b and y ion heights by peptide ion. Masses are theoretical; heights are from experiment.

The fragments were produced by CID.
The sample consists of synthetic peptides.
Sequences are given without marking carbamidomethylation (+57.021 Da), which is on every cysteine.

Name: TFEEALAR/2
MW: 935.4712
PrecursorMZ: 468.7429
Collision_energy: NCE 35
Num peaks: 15
175.119 2 y1
246.156 9 y2
249.123 35 b2
344.685 1 y6++
359.240 9 y3
378.166 9 b3
418.219 5 y7++
430.277 13 y4
507.209 5 b4
559.320 24 y5
578.246 4 b5
688.362 100 y6
691.330 4 b6
762.367 2 b7
835.431 1 y7

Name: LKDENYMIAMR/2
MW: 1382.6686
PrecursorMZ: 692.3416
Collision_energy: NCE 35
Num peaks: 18
242.186 8 b2
306.159 4 y2
357.213 6 b3
377.197 20 y3
486.256 5 b4
490.281 15 y4
600.299 5 b5
621.321 27 y5
635.800 56 y10++
763.362 6 b6
784.384 23 y6
894.403 6 b7
898.427 30 y7
1007.487 13 b8
1027.470 24 y8
1078.524 4 b9
1142.497 100 y9
1209.564 5 b10

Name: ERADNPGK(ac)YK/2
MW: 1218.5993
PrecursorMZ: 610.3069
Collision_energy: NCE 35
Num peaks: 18
286.151 5 b2
310.176 29 y2
357.188 2 b3
374.703 1 y6++
455.723 19 b8++
472.215 90 b4
480.282 9 y3
537.303 18 y4
545.786 100 y9++
586.258 39 b5
634.356 48 y5
683.311 2 b6
740.332 12 b7
748.399 79 y6
863.426 5 y7
910.438 80 b8
934.463 16 y8
1073.501 36 b9

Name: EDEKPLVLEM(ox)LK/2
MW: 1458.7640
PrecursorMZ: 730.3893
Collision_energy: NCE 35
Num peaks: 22
260.197 2 y2
374.119 4 b3
407.232 3 y3
479.786 4 y8++
502.214 2 b4
536.275 6 y4
543.833 14 y9++
599.267 17 b5
600.794 2 b10++
608.354 33 y10++
649.359 22 y5
657.336 1 b11++
665.868 9 y11++
712.351 16 b6
748.427 7 y6
811.420 6 b7
861.511 3 y7
924.504 5 b8
958.564 100 y8
1053.546 3 b9
1086.659 3 y9
1313.666 3 b11

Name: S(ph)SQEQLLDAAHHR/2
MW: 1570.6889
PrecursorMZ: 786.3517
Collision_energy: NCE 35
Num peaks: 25
312.178 32 y2
353.673 4 y6++
383.096 5 b3
449.237 33 y3
512.139 5 b4
520.274 27 y4
530.786 7 y9++
591.311 100 y5
595.307 37 y10++
640.197 5 b5
659.337 23 y11++
699.296 7 b12++
702.853 81 y12++
706.338 51 y6
753.281 9 b6
819.422 30 y7
866.366 8 b7
932.506 18 y8
981.392 7 b8
1060.565 16 y9
1123.467 3 b10
1189.607 11 y10
1260.526 13 b11
1317.666 2 y11
1397.585 8 b12

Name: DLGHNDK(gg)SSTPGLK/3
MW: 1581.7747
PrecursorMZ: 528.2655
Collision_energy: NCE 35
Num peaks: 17
229.118 7 b2
414.271 16 y4
423.199 3 b4
447.707 26 b7++
466.264 23 y8++
491.223 15 b8++
515.319 8 y5
534.739 2 b9++
537.242 3 b5
580.799 3 y10++
585.263 5 b10++
602.351 24 y6
649.328 4 y11++
652.269 11 b6
677.839 100 y12++
689.383 37 y7
718.842 2 b13++

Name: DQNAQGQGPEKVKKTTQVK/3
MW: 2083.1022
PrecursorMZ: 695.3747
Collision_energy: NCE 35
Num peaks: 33
244.093 12 b2
246.181 1 y2
358.136 7 b3
416.766 3 y7++
429.173 13 b4
466.300 3 y8++
475.287 2 y4
530.348 8 y9++
557.231 2 b5
576.335 11 y5
577.265 2 b11++
614.253 21 b6
643.396 7 y11++
671.906 32 y12++
704.430 11 y6
735.936 4 y13++
742.311 2 b7
754.894 9 b14++
764.446 47 y14++
799.333 3 b8
805.418 2 b15++
828.476 39 y15++
832.525 8 y7
855.942 3 b16++
863.994 69 y16++
919.971 9 b17++
921.016 100 y17++
931.594 2 y8
969.506 31 b18++
1025.428 2 b10
1059.688 1 y9
1153.523 1 b11
1252.592 3 b12

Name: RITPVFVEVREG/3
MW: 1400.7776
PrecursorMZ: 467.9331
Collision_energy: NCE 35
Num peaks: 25
205.082 3 y2
230.629 1 y4++
234.650 4 b4++
270.192 3 b2
284.184 6 b5++
295.151 8 y5++
344.685 45 y6++
357.719 27 b6++
361.183 23 y3
371.240 6 b3
407.253 100 b7++
418.219 62 y7++
460.251 57 y4
471.774 2 b8++
521.308 29 b9++
567.361 50 b5
589.294 68 y5
599.359 45 b10++
623.346 3 y11++
663.880 18 b11++
688.362 23 y6
714.430 69 b6
813.498 10 b7
835.431 7 y7
942.541 5 b8

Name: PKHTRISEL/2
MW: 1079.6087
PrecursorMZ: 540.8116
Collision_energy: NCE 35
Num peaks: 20
226.155 34 b2
232.634 1 b4++
310.685 1 b5++
348.177 2 y3
363.214 9 b3
367.227 4 b6++
410.743 15 b7++
428.238 40 y7++
461.261 15 y4
464.262 17 b4
475.264 72 b8++
492.285 10 y8++
617.362 4 y5
620.363 39 b5
718.409 26 y6
733.447 10 b6
820.479 4 b7
855.468 100 y7
949.521 2 b8
983.563 2 y8

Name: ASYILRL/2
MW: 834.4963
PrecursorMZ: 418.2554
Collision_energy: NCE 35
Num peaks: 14
132.102 10 y1
159.076 27 b2
288.203 29 y2
322.140 21 b3
339.221 90 y5++
352.708 49 b6++
382.737 12 y6++
401.287 100 y3
435.224 36 b4
514.371 74 y4
548.308 15 b5
677.434 98 y5
704.409 46 b6
764.466 6 y6

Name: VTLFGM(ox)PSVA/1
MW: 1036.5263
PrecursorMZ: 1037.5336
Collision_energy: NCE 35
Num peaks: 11
373.208 7 y4
518.297 2 b5
520.244 4 y5
577.265 5 y6
665.333 52 b6
724.333 10 y7
762.385 1 b7
837.417 17 y8
849.417 9 b8
938.465 1 y9
948.486 100 b9

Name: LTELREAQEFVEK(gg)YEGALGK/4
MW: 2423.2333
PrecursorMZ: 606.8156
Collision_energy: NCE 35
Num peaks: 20
204.134 1 y2
215.139 3 b2
407.227 1 b7++
445.277 5 y5
471.256 2 b8++
490.264 5 y8++
535.777 4 b9++
554.785 3 y9++
574.320 7 y6
656.666 4 y16+++
658.846 1 b11++
660.662 2 b15+++
677.854 6 y11++
694.360 13 y17+++
723.367 2 b12++
737.383 100 y7
742.409 6 b6
771.057 38 y19+++
806.404 2 y13++
1054.518 1 b17++

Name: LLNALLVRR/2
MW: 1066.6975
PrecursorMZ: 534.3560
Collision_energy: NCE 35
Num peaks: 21
175.119 42 y1
227.175 17 b2
272.190 7 y4++
328.732 12 y5++
331.220 7 y2
341.218 15 b3
364.250 13 y6++
412.255 35 b4
421.272 64 y7++
430.288 19 y3
447.300 7 b8++
477.814 100 y8++
525.340 66 b5
543.373 15 y4
638.424 10 b6
656.457 21 y5
727.494 11 y6
737.492 6 b7
841.537 15 y7
893.593 64 b8
954.621 5 y8

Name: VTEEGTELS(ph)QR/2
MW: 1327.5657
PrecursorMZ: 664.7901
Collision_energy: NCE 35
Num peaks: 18
201.123 2 b2
303.178 5 y2
330.166 2 b3
459.209 7 b4
470.176 20 y3
500.211 1 y8++
516.230 7 b5
564.732 10 y9++
583.260 10 y4
615.256 100 y10++
617.278 5 b6
712.303 1 y5
746.320 6 b7
813.350 5 y6
859.404 6 b8
870.372 15 y7
999.414 7 y8
1128.457 3 y9